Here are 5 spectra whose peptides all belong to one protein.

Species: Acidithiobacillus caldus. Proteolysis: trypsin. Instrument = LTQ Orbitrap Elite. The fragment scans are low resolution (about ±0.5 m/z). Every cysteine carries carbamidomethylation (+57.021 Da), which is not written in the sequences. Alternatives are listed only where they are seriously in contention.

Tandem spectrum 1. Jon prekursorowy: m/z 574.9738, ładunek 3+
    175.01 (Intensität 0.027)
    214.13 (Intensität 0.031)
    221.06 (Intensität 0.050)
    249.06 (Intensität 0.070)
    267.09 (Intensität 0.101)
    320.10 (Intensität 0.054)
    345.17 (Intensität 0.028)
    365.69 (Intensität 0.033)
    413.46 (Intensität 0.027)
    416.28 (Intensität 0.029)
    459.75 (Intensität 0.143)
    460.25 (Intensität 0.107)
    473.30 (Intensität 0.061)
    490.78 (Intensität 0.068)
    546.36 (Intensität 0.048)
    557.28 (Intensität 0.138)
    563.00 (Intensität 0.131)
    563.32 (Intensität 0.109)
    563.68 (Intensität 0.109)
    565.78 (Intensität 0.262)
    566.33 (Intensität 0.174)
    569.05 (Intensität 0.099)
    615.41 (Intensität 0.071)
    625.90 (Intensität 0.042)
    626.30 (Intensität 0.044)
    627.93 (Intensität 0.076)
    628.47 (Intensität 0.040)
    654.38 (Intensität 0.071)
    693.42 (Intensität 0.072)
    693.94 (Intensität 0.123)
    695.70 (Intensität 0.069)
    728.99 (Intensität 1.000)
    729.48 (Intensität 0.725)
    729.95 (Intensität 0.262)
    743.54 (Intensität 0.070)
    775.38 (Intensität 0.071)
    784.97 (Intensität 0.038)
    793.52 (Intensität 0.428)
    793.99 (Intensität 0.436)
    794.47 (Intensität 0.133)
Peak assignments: 175.01 = y1, 249.06 = b2-H2O, 267.09 = b2, 320.10 = b3-H2O, 345.17 = y3, 416.28 = y4, 473.30 = y5, 490.78 = b8++, 569.05 = prec-H2O+++, 615.41 = y7, 625.90 = b11++, 627.93 = y12++, 654.38 = b12++, 693.42 = y13++, 728.99 = y14++, 743.54 = y8, 793.52 = y15++
Suggested sequence: HEAMIREIQAAGAAVR
Match confidence: very high, 99%

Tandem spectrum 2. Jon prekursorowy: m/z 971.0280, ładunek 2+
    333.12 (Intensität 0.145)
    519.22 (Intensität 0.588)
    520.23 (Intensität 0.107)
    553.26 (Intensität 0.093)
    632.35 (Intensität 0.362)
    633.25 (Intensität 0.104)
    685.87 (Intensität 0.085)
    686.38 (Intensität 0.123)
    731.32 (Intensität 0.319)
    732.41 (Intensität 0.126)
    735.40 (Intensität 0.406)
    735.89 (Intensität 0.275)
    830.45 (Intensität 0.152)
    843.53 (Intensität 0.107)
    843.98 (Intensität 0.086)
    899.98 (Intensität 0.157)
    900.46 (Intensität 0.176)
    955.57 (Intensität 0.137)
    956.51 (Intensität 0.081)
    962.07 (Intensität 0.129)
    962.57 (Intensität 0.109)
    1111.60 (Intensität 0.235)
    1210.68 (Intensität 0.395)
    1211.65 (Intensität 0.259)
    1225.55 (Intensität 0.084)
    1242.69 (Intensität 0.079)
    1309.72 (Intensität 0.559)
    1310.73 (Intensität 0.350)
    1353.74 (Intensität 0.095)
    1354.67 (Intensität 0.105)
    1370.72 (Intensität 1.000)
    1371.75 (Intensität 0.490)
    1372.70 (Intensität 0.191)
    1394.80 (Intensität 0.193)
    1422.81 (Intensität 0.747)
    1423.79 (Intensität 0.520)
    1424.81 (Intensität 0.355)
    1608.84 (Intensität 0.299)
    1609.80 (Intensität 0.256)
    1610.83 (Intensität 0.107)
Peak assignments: 333.12 = y3, 519.22 = y5, 520.23 = y5 isotope, 553.26 = b6-H2O, 632.35 = y6, 633.25 = y6 isotope, 685.87 = y13++, 731.32 = y7, 732.41 = y7 isotope, 735.40 = y14++, 830.45 = y8, 843.53 = y16++, 900.46 = y17++, 955.57 = b9, 956.51 = b9 isotope, 962.07 = prec-H2O++, 1111.60 = b11, 1210.68 = b12, 1211.65 = b12 isotope, 1309.72 = b13, 1310.73 = b13 isotope, 1353.74 = y13-NH3, 1370.72 = y13, 1371.75 = y13 isotope, 1394.80 = a14, 1422.81 = b14, 1423.79 = b14 isotope, 1608.84 = b16, 1609.80 = b16 isotope
Suggested sequence: AALSEVPMRGVVVIGEGEK
Match confidence: very high, 99%

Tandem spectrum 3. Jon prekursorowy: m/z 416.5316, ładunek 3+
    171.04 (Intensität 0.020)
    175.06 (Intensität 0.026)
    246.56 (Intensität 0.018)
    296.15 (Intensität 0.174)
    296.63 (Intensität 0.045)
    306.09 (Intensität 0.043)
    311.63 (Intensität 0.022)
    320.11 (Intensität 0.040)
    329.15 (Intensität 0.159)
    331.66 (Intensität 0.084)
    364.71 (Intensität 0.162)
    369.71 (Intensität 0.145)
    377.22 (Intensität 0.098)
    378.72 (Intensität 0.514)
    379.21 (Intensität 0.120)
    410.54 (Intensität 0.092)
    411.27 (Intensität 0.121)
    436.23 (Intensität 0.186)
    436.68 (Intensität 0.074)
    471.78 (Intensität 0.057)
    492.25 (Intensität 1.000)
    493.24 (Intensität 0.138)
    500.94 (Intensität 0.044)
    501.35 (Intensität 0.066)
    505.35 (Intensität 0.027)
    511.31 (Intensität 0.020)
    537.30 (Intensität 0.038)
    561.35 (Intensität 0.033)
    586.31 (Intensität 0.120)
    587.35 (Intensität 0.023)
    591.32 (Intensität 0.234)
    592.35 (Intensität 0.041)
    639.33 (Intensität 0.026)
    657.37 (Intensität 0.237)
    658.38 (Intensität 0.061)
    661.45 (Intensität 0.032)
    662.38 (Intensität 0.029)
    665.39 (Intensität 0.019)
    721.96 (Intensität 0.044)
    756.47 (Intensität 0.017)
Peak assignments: 175.06 = y1, 296.15 = y5++, 306.09 = y2, 329.15 = b7++, 331.66 = y6++, 369.71 = b8-H2O++, 377.22 = y3, 378.72 = b8++, 410.54 = prec-H2O+++, 436.23 = b9++, 471.78 = b10++, 492.25 = y4, 493.24 = y4 isotope, 537.30 = b11++, 586.31 = b6, 587.35 = b6 isotope, 591.32 = y5, 592.35 = y5 isotope, 639.33 = b7-H2O, 657.37 = b7, 658.38 = b7 isotope, 756.47 = b8
Suggested sequence: ERGDGAAVDAMR
Match confidence: very high, 99%

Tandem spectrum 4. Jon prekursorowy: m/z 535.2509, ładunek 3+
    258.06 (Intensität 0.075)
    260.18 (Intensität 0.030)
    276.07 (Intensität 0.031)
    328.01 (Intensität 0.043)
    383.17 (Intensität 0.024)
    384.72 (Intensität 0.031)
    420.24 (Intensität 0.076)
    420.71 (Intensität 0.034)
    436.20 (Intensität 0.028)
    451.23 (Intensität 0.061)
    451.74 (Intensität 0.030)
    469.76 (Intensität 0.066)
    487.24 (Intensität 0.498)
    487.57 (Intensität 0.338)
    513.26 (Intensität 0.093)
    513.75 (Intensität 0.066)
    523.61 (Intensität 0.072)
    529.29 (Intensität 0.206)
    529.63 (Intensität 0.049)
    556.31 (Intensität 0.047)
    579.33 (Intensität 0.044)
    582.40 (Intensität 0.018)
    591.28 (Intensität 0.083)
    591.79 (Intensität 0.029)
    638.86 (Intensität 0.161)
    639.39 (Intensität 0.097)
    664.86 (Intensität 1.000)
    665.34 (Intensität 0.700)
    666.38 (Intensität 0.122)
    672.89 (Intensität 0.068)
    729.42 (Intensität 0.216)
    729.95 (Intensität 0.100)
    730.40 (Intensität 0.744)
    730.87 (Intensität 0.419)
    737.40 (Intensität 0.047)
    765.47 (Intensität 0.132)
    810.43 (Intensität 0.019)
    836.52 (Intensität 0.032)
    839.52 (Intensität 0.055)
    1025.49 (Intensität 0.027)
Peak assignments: 258.06 = b3-H2O, 276.07 = b3, 436.20 = y7++, 451.23 = b9++, 487.24 = y12+++, 513.26 = y9++, 529.29 = prec-H2O+++, 556.31 = y4, 579.33 = b5, 591.28 = y10++, 664.86 = y11++, 729.42 = b13++, 730.40 = y12++, 1025.49 = y9
Suggested sequence: GSMFRPGPAFYMDK
Match confidence: very high, 99%

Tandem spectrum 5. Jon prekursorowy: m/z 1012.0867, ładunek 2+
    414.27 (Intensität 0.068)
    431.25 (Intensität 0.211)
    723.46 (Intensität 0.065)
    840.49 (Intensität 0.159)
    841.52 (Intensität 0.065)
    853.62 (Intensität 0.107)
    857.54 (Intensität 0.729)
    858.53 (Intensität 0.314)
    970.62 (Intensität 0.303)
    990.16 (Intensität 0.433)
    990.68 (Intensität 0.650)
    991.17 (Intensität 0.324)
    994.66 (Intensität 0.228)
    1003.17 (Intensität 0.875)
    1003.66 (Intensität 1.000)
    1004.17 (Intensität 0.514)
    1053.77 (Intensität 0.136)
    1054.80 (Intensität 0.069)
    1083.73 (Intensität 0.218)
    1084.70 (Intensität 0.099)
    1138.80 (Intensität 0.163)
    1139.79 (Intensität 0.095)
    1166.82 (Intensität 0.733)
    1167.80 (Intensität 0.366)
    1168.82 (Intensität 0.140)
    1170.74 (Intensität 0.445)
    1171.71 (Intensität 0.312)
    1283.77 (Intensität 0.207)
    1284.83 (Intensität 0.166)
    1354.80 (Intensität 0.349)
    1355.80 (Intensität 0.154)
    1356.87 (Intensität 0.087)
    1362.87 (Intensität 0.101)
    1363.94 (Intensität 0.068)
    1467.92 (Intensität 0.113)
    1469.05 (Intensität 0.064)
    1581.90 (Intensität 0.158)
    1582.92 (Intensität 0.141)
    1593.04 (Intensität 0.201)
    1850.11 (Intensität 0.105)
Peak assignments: 431.25 = y4, 723.46 = b7-NH3, 840.49 = y8-NH3, 841.52 = y8-NH3 isotope, 853.62 = b8, 857.54 = y8, 858.53 = y8 isotope, 970.62 = y9, 1003.17 = prec-H2O++, 1053.77 = b10, 1054.80 = b10 isotope, 1083.73 = y10, 1084.70 = y10 isotope, 1138.80 = a11, 1166.82 = b11, 1167.80 = b11 isotope, 1170.74 = y11, 1171.71 = y11 isotope, 1283.77 = y12, 1284.83 = y12 isotope, 1354.80 = y13, 1355.80 = y13 isotope, 1362.87 = b13, 1363.94 = b13 isotope, 1467.92 = y14, 1469.05 = y14 isotope, 1581.90 = y15, 1582.92 = y15 isotope, 1593.04 = b15
Suggested sequence: ATIRNLALSLLPVTENAAR
Match confidence: very high, 99%

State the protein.
Fructose-1,6-bisphosphatase (BAE27_14775, A0A1E7YJ03).

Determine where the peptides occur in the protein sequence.
ATIRNLALSLLPVTENAAR (2-20), ERGDGAAVDAMR (32-43), AALSEVPMRGVVVIGEGEK (44-62), GSMFRPGPAFYMDK (112-125), HEAMIREIQAAGAAVR (170-185).

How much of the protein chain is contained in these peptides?
The peptides include 80 of the 315 residues of the protein (25%).